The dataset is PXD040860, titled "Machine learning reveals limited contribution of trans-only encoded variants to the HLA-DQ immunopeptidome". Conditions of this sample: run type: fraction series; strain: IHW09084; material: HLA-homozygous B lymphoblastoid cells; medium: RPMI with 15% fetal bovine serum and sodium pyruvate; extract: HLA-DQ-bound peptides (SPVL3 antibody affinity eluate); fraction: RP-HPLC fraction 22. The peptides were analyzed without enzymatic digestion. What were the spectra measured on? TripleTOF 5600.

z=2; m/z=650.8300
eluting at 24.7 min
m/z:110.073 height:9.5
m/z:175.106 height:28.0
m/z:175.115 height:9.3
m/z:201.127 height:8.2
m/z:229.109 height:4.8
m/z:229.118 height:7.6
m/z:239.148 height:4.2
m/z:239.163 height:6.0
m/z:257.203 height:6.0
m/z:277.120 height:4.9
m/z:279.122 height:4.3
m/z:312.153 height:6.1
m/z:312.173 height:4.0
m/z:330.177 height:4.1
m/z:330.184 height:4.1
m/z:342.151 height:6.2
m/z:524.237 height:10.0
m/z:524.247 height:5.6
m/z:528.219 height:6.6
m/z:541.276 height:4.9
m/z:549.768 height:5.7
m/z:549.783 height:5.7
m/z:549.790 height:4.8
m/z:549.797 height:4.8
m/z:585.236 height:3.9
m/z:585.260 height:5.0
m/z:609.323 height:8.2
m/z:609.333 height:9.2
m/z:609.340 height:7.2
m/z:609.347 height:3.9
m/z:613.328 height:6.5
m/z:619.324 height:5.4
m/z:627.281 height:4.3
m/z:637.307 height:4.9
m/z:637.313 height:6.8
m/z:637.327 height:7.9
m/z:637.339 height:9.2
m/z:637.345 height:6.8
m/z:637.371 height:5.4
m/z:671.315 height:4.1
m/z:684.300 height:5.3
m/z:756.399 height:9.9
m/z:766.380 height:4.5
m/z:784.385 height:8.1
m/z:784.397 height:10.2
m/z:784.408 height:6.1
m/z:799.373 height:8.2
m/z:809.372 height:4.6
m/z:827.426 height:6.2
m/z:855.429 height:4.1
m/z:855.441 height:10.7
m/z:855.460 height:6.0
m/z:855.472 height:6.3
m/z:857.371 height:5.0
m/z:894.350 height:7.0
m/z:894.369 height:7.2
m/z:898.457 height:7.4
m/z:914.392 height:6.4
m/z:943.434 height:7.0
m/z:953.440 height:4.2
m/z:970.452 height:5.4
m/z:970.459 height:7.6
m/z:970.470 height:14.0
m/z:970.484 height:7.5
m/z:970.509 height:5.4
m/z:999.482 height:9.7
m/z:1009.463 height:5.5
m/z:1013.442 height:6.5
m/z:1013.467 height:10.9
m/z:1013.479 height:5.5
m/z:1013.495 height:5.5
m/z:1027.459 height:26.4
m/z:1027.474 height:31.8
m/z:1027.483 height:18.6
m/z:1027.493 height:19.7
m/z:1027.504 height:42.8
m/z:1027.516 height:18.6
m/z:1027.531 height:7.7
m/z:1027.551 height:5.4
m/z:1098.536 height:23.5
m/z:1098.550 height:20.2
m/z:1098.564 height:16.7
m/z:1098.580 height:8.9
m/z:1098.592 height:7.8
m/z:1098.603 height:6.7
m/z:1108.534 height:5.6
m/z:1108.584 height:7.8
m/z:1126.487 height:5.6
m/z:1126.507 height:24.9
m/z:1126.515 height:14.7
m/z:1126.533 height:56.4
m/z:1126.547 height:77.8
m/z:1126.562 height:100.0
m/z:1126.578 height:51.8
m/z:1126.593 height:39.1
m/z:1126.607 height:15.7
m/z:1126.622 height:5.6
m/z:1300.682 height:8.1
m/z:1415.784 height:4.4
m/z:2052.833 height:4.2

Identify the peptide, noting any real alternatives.
1. LDTLGHFADGVVG 99%

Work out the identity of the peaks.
{"110.073": "imm H", "175.106": "y2", "229.118": "b2", "312.153": "b3-H2O", "609.333": "a6", "619.324": "b6-H2O", "637.327": "b6", "756.399": "a7", "766.380": "b7-H2O", "784.397": "b7", "855.441": "b8", "970.459": "b9", "999.482": "a10", "1009.463": "b10-H2O", "1027.483": "b10", "1098.550": "a11", "1108.534": "b11-H2O", "1126.547": "b11"}

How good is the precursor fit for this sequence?
With a calculated m/z of 650.8302, the error comes to -0.4 ppm.

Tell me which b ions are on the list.
b2, b6, b7, b8, b9, b10 and b11.

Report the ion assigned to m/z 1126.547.
It is b11 at m/z 1126.547: the first 11 residues (LDTLGHFADGV), charge 1+.

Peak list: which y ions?
y2.